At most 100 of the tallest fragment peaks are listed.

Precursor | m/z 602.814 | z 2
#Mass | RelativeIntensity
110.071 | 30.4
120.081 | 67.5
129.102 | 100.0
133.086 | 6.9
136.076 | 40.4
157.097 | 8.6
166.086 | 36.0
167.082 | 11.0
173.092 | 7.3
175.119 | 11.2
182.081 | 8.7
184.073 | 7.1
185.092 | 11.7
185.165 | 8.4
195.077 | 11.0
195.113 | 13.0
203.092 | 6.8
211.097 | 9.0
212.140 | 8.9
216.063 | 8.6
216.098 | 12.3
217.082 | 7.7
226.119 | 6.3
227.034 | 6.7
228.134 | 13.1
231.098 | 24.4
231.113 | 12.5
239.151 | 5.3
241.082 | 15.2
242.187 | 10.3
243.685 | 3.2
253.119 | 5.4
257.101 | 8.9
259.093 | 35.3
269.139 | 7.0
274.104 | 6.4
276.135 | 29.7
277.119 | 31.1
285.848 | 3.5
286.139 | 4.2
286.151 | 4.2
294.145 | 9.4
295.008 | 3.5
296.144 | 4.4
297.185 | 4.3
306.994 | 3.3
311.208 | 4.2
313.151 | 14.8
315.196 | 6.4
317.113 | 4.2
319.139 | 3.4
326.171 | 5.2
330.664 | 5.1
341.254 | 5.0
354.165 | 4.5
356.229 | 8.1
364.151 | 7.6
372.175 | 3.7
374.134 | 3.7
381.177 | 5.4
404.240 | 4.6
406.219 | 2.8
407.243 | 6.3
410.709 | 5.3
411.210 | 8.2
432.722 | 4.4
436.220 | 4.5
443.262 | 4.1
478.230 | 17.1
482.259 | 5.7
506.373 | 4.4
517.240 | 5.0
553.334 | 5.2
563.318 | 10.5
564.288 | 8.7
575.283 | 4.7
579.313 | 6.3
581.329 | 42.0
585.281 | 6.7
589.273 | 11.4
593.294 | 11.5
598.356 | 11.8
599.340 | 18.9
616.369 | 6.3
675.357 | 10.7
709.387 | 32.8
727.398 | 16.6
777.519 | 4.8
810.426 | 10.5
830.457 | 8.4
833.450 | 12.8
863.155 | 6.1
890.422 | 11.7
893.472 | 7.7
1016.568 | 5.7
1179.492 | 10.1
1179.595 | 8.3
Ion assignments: 166.086 [y_1]; 294.145 [y_2]; 381.177 [y_3]; 478.230 [y_4]; 833.450 [y_7]; 259.093 [b_2]; 372.175 [b_3]; 599.340 [b_5]; 727.398 [b_6]; 276.135 [y_2-18]; 277.119 [y_2-17]; 364.151 [y_3-17]; 241.082 [b_2-18]; 354.165 [b_3-18]; 482.259 [b_4-18]; 581.329 [b_5-18]; 709.387 [b_6-18]; 893.472 [b_8-18]; 231.098 [a_2]; 313.151 [QPS internal]; 341.254 [IKV internal]; 356.229 [KVQ internal]; 120.081 [Imm-F]
Call: EEIKVQPSQF (firm, 99%)
Chemical formula: C54H85N13O18
Calculated monoisotopic mass: 1203.6136 Da
Matched intensity: 40%
Protein: Ferry endosomal RAB5 effector complex subunit 3 (FERRY3, Q9NQ89)
Organism: Homo sapiens
Precursor neutral mass: 1203.613 Da

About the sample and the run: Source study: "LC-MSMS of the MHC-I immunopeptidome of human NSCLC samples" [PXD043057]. organism=Homo sapiens. Recorded for this sample: material: lung tumor tissue; clinical group: non-small cell lung carcinoma; extract: MHC class I immunoprecipitation (W6/32), eluted peptides. A protease was not used on the sample before the peptides were measured. Acquired on orbitrap.